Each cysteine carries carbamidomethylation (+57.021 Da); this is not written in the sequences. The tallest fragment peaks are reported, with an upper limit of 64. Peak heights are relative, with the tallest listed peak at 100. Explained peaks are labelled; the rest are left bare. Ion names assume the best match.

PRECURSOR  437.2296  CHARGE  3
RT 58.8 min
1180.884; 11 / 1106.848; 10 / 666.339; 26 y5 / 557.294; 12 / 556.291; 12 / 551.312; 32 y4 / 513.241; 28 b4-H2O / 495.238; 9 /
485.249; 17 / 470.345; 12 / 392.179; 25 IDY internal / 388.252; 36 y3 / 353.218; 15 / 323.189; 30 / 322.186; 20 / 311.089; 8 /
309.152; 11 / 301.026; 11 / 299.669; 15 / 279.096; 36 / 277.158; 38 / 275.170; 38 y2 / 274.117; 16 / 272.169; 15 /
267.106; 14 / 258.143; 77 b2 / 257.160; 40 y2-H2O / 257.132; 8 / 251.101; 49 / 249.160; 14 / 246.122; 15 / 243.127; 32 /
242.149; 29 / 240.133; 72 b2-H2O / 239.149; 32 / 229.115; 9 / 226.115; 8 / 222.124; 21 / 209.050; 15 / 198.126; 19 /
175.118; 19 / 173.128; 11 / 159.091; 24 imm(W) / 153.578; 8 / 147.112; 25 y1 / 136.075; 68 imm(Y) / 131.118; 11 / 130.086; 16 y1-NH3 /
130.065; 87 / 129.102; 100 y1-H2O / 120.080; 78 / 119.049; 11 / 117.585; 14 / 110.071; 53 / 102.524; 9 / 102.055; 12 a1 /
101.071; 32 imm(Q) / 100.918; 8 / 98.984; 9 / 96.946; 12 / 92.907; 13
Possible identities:
- EKSWIDYIQK (high, 99%)
Mods: none
Chemical formula: C61H92N14O18
Calculated monoisotopic mass: 1308.6714 Da
Bond coverage: 6 of 9
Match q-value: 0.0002
Taxon: Nitrospira moscoviensis
Measured neutral mass: 1308.667 Da

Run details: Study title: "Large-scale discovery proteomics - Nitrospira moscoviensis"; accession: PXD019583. The biological source of the sample is Nitrospira moscoviensis. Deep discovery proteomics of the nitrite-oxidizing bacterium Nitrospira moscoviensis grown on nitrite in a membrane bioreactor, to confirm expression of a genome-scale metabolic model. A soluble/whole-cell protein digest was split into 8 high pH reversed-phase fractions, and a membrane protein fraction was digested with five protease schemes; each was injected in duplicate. Sample conditions: run type: fraction series; strain: M-1; genome: NZ_CP011801.1; material: cells; medium: NOB mineral salts medium with nitrite; setting: membrane bioreactor, steady state; extract: soluble protein fraction, high pH reversed-phase fractionated; fraction: high pH fraction 8. Digestion of the proteins employed trypsin. For these measurements the instrument was Q Exactive.